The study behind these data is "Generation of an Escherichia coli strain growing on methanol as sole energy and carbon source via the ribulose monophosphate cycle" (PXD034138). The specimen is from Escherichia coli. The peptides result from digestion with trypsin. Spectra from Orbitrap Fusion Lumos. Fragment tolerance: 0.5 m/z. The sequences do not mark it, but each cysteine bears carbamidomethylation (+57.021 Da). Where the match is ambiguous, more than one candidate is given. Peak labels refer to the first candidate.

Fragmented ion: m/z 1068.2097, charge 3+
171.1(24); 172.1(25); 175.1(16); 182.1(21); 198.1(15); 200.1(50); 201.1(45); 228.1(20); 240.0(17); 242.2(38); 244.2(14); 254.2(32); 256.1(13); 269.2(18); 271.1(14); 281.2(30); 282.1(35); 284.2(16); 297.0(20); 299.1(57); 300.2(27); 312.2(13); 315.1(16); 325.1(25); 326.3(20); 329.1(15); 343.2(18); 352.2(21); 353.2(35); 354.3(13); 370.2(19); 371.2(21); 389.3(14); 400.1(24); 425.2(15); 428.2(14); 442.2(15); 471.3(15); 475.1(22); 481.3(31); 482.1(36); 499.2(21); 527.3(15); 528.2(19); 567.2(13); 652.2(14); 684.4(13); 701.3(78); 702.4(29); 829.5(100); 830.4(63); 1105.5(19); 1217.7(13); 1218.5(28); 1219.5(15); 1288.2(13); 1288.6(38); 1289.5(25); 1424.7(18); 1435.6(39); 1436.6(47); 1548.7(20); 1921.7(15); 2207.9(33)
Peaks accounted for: 829.5 (y7), 701.3 (y6), 830.4 (y7 isotope), 299.1 (b3), 200.1 (b2), 1435.6 (y12), 1288.6 (y11), 353.2 (b4-NH3), 282.1 (b3-NH3), 481.3 (b5-H2O), 281.2 (b3-H2O), 702.4 (y6 isotope), 172.1 (a2), 1289.5 (y11 isotope), 475.1 (y4), 499.2 (b5), 352.2 (b4-H2O), 182.1 (b2-H2O), 1548.7 (y13), 370.2 (b4), 175.1 (y1), 471.3 (a5), 652.2 (b7-NH3), 271.1 (a3), 1217.7 (y10), 684.4 (y6-NH3)
Peptide call: QAVAEIGAVASGISGSGPTLFALCDKPETAQR picked at isotope +1 (prob. 0.85)
Mods: only the fixed ones
Formula: C137H225N39O47S
Monoisotopic mass: 3200.6136 Da
Matched intensity: 52%
Source protein: Homoserine kinase (thrB, P00547)
Location: 247-278
Taxon: Escherichia coli
Stretches of unproven order: Q1-A2, I6-T19, L23-D25, P27-E28, T29-Q31